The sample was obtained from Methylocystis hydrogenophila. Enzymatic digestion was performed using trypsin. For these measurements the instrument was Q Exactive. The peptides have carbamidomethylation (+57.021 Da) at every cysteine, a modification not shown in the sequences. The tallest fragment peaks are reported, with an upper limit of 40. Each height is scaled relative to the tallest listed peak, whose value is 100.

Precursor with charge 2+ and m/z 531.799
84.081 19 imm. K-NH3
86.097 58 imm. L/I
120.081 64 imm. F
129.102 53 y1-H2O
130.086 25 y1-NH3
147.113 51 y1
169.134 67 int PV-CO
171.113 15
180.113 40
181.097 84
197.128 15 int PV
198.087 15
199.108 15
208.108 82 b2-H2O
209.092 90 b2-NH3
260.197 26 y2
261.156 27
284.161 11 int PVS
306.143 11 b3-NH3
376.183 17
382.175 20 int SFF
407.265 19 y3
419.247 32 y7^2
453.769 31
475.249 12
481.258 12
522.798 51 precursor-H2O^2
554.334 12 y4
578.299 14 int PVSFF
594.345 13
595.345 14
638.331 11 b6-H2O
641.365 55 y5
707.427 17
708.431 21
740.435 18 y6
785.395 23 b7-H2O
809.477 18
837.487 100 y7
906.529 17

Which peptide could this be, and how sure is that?
QPPVSFFLK
ID confidence: good

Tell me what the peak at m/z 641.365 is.
The peak at m/z 641.365 comes from y5, that is, the last 5 residues (SFFLK), charge 1+.

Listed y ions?
y1, y2, y3, y4, y5, y6 and y7.

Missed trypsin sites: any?
Count: 0.